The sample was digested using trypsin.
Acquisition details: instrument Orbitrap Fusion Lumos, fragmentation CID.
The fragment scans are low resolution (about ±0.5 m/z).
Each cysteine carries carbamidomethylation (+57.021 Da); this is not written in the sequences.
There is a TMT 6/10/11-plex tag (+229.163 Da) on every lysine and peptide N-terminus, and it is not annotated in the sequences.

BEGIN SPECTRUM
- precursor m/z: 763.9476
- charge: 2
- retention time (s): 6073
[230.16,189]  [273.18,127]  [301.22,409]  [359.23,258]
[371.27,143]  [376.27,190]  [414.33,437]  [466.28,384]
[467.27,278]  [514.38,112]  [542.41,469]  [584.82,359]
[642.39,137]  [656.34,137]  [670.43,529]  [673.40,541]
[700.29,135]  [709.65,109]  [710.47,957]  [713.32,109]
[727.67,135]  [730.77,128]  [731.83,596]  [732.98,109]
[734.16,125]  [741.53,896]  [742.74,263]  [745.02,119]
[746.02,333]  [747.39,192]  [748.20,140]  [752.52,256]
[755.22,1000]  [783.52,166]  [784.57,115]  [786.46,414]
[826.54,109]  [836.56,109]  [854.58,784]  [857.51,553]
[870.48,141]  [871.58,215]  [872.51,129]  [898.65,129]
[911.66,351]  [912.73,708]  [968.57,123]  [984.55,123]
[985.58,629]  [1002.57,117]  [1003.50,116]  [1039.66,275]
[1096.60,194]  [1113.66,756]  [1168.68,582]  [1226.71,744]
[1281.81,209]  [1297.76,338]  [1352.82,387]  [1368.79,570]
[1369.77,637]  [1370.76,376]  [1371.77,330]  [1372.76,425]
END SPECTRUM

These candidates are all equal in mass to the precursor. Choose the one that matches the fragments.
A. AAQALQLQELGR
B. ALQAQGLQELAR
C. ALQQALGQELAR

It's C: ALQQALGQELAR.

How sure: 99%
Ions assigned: y3 359.23 | y6 673.40 | y7 786.46 | y8 857.51 | y9 985.58 | y10 1113.66 | y11 1226.71 | b1 301.22 | b2 414.33 | b3 542.41 | b4 670.43 | b5 741.53 | b6 854.58 | b7 911.66 | b8 1039.66 | b9 1168.68 | b10 1281.81 | b11 1352.82 | y6-NH3 656.34 | y9-NH3 968.57 | y10-NH3 1096.60 | b6-H2O 836.56 | a1 273.18 | a3 514.38 | a4 642.39 | a6 826.54 | precursor-H2O^2 755.22